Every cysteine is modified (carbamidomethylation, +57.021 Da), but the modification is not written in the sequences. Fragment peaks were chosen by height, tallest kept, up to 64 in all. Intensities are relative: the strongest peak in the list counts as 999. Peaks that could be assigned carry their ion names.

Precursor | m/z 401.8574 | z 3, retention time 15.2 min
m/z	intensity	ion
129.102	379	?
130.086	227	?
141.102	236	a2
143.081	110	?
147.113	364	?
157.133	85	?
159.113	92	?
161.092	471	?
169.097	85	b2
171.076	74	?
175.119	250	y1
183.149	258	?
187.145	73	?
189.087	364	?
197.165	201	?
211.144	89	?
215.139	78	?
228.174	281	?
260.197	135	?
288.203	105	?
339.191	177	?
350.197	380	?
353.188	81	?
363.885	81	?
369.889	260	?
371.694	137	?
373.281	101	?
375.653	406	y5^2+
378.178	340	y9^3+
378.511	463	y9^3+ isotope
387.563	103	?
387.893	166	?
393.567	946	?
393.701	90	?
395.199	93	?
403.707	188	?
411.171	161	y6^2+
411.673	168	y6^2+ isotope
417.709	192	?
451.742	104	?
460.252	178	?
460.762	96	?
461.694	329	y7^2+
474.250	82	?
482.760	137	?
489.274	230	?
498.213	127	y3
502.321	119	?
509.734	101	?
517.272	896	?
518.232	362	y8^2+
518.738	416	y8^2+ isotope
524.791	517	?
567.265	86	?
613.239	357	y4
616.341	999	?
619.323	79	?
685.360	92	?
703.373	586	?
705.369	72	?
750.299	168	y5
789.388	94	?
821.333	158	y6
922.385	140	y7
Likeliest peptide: APLTAHDCYR
Reliability: 0.99
Modified residues: only the fixed ones; Calculated mass: 1202.5502 Da; Precursor error: +0.1 ppm; Explained intensity: 28%; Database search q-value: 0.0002; Residues whose order the peaks leave open: C8-Y9

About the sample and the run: The sample was taken from Equus caballus. The sample: material: seminal plasma. Cleaved with trypsin. Acquisition: HCD on Q Exactive HF.